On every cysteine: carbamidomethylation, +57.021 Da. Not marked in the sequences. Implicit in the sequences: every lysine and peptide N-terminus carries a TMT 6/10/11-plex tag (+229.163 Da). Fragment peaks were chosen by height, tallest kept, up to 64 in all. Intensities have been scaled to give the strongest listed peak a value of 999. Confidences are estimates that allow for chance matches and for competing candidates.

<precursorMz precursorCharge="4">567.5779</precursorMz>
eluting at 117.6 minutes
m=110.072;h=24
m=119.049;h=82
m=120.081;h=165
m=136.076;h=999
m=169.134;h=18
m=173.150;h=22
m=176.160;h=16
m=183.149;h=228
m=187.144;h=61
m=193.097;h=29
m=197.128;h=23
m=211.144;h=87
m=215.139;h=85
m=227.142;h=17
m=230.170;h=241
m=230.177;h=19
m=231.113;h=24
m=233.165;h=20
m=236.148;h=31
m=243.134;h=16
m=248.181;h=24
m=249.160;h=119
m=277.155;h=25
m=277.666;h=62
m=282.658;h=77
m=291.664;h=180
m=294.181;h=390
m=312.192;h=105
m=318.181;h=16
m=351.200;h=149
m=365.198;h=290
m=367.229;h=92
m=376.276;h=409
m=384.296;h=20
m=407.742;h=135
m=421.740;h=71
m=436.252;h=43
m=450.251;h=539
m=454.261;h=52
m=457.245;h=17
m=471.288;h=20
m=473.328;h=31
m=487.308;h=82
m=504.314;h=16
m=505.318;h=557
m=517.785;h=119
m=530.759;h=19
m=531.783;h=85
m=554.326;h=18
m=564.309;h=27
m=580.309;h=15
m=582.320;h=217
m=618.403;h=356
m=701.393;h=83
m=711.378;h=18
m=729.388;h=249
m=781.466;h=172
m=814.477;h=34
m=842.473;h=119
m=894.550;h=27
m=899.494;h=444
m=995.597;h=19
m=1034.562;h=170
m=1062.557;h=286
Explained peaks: 376.276 (y1); 505.318 (y2); 618.403 (y3); 781.466 (y4); 894.550 (y5); 995.597 (y6); 367.229 (b1); 454.261 (b2); 582.320 (b3); 291.664 (b3 2+); 729.388 (b4); 365.198 (b4 2+); 842.473 (b5); 421.740 (b5 2+); 899.494 (b6); 450.251 (b6 2+); 1062.557 (b7); 531.783 (b7 2+); 580.309 (b8 2+); 487.308 (y2-H2O); 436.252 (b2-H2O); 564.309 (b3-H2O); 282.658 (b3-H2O 2+); 711.378 (b4-H2O); 554.326 (a3); 701.393 (a4); 814.477 (a5); 1034.562 (a7); 183.149 (int PI-CO); 187.144 (int IT-CO); 197.128 (int IT-H2O); 211.144 (int PI); 215.139 (int IT); 243.134 (int LE); 249.160 (int LY-CO); 277.155 (int LY); 294.181 (int PIT-H2O); 312.192 (int PIT); 318.181 (int FIG); 110.072 (immonium H); 120.081 (immonium F); 136.076 (immonium Y); 230.170 (intact tag)
Possible peptides:
  HSQFIGYPITLYLEK	possible
  HSQFLGYPITLYLEK	possible
Precursor neutral mass: 2266.282 Da

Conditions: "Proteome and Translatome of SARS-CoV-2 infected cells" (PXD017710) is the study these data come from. The sample is from Homo sapiens. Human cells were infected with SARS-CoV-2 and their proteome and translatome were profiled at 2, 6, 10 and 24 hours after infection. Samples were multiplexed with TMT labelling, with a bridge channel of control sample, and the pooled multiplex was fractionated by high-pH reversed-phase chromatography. Conditions of this sample: run type: fraction series; material: cells; fraction: 6. Protease used: trypsin. Fragmentation: HCD; instrument: Q Exactive HF.